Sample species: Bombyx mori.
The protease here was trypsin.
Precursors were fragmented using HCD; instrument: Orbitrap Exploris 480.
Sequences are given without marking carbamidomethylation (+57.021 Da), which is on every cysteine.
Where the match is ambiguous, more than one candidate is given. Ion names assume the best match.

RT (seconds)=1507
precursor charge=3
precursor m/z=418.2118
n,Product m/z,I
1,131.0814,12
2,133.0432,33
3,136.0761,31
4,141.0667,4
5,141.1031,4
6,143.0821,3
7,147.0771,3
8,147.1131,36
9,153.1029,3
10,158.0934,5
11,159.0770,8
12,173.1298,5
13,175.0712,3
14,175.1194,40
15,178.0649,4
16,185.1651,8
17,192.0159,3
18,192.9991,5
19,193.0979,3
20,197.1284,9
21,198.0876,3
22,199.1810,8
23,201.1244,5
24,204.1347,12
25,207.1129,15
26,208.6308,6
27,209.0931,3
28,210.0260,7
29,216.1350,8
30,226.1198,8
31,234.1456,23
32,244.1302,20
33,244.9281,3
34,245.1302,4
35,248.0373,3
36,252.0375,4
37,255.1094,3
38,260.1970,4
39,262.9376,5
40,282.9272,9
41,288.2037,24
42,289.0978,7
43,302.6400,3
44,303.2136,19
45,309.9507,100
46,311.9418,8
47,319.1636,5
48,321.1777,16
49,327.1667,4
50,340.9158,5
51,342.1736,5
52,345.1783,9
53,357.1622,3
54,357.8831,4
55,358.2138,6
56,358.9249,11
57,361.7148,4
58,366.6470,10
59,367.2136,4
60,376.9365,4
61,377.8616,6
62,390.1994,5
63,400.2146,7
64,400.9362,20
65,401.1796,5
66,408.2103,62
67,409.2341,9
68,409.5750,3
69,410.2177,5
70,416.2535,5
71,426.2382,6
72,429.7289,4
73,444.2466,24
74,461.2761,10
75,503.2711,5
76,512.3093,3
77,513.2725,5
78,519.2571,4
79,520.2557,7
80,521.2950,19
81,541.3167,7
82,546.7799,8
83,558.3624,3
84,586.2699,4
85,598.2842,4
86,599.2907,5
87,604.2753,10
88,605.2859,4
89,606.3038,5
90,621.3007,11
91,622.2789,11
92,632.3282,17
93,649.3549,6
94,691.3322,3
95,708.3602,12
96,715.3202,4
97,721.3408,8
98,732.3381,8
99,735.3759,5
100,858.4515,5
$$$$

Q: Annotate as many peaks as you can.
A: 147.1131 -> y1 +K, 234.1456 -> y2 +S, 321.1777 -> y3 +S, 408.2103 -> y4 +S, 521.2950 -> y5 +I, 649.3549 -> y6 +Q, 244.1302 -> b2 +KD, 345.1783 -> b3 +T, 444.2466 -> b4 +V, 604.2753 -> b5 +C, 302.6400 -> b5++, 732.3381 -> b6 +Q, 390.1994 -> y4-H2O, 632.3282 -> y6-NH3, 226.1198 -> b2-H2O, 327.1667 -> b3-H2O, 426.2382 -> b4-H2O, 586.2699 -> b5-H2O, 216.1350 -> a2, 416.2535 -> a4, 133.0432 -> imm. C(cam)

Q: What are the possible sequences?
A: KDTVCQISSSK
Estimated probability: 99%

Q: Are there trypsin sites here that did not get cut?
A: Total missed: 1 (after K1).